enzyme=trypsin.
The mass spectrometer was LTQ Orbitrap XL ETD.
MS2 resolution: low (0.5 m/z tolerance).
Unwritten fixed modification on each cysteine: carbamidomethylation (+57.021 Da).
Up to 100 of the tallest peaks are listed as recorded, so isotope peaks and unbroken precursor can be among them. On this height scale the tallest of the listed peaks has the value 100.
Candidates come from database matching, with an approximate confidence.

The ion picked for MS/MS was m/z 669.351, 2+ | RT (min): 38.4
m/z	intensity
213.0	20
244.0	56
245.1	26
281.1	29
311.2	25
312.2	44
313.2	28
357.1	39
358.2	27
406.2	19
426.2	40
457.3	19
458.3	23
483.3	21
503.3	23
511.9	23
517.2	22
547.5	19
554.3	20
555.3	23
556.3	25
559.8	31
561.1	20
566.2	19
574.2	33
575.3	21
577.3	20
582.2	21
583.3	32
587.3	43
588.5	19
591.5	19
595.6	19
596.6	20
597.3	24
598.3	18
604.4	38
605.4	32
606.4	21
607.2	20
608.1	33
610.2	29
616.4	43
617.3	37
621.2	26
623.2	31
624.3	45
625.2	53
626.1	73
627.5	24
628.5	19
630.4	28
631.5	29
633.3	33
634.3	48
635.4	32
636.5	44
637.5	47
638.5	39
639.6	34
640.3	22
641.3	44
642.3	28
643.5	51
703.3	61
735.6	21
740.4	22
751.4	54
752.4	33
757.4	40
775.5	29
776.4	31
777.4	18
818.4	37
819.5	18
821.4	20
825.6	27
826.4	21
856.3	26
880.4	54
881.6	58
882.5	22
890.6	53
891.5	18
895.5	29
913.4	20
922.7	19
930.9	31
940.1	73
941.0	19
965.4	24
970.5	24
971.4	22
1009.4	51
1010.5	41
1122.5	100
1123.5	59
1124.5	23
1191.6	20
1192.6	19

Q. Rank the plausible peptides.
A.
  SKLEEFSAEAVK 99%

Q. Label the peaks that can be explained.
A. 311.2: b3-H2O, 312.2: b3-NH3, 458.3: b4, 517.2: y5, 587.3: b5, 604.4: y6, 751.4: y7, 752.4: y7 isotope, 821.4: b7, 880.4: y8, 1009.4: y9, 1010.5: y9 isotope, 1122.5: y10, 1123.5: y10 isotope, 1191.6: b11

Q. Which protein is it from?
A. Uncharacterized protein (TCDM_01133, V5BV13), residues 238 to 249.

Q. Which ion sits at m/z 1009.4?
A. m/z 1009.4 = y9; the last 9 residues (EEFSAEAVK), charge 1+.